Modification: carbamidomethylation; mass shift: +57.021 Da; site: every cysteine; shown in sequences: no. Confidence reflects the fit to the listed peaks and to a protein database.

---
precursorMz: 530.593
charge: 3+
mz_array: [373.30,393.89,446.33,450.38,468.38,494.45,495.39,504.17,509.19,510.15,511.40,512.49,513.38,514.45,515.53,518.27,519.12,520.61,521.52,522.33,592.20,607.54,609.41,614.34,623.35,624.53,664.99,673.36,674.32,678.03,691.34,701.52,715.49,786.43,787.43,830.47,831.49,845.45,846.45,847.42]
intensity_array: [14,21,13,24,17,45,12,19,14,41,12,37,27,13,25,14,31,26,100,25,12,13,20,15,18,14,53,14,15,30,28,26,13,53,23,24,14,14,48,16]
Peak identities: y(3) 373.30; y(6) 2+ or b(7)-H2O 2+ 393.89; y(7) 2+ 450.38; y(4) 510.15; b(5) 592.20; y(10) 2+ 607.54; b(10) 2+ 609.41; y(5) 623.35; y(11) 2+ 664.99; b(6) 691.34; y(12) 2+ 715.49; y(6) 786.43; y(6) isotope 787.43
Proposed sequence: CTDTNVLYIHPEK
Probability: 0.99
Chemical formula: C69H108N18O23S
Intensity explained: 34%
Precursor neutral mass: 1588.757 Da
Order not fixed by the main ion series: T4-N5, P11-K13

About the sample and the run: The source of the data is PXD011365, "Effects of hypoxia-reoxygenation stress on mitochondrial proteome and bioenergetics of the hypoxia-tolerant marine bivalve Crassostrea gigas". The sample originates from Magallana gigas. Experimental condition: material: gill mitochondria; extract: phosphoprotein-enriched mitochondrial proteins. The protease used was trypsin. Low-resolution MS/MS; allow 0.5 m/z on fragment masses.